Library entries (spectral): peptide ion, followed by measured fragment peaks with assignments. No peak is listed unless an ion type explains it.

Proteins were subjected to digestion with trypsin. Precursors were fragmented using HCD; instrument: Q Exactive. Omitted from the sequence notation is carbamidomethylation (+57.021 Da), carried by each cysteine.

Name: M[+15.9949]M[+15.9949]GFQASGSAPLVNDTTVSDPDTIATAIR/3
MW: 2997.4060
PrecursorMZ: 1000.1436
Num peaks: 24
211.14 10 internal PL
214.12 8 internal VN
310.21 9 internal PLV
329.15 28 internal VND
359.24 6 y3
424.26 6 internal PLVN
479.27 8 y9 2+
531.33 15 y5
539.28 15 internal PLVND
627.23 11 b5
698.26 12 b6
745.46 10 y7
936.39 6 b10-CH4SO
957.54 100 y9
991.02 7 y19-H2O 2+
1072.56 31 y10
1159.60 99 y11
1210.52 16 b12
1258.67 28 y12
1291.59 5 b13-H2O
1359.71 16 y13
1460.76 7 y14
1575.77 6 y15
1689.83 9 y16
Chance of being right: 99%

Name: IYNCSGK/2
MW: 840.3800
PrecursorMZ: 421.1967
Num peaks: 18
60.05 3 Imm-S
84.08 19 Imm-K-NH3
86.10 100 Imm-L/I
101.11 2 Imm-K
129.10 25 y1-H2O
130.09 10 y1-NH3
136.08 35 Imm-Y
147.11 15 y1
186.12 3 y2-H2O
204.13 14 y2
249.16 25 a2
275.08 4 internal NC
277.15 3 b2
291.17 7 y3
451.20 8 y4
548.22 3 y5-NH3
565.24 27 y5
728.30 20 y6
Chance of being right: 99%

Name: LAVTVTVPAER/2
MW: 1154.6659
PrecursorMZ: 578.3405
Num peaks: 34
84.05 2 Imm-E-H2O
86.10 50 Imm-L/I
102.06 2 Imm-E
141.10 2 internal PA-CO
143.12 7 internal AV-CO
157.13 22 a2
169.10 9 internal PA
171.11 2 internal AV
173.13 15 internal VT-CO
175.12 13 y1
183.11 9 internal VT-H2O
185.13 63 b2
201.12 21 internal VT
254.15 7 internal AVT-H2O
272.16 2 internal AVT
284.20 14 b3
357.25 2 a4
367.23 24 b4-H2O
371.23 2 internal AVTV
385.24 12 b4
401.24 2 internal VTVT
427.74 2 y8-H2O 2+
455.22 6 y4-NH3
466.30 8 b5-H2O
472.25 47 y4
477.27 2 y9-H2O 2+
484.31 2 b5
567.35 2 b6-H2O
571.32 20 y5
672.37 100 y6
771.43 42 y7
872.48 71 y8
971.55 16 y9
1042.58 5 y10
Chance of being right: 99%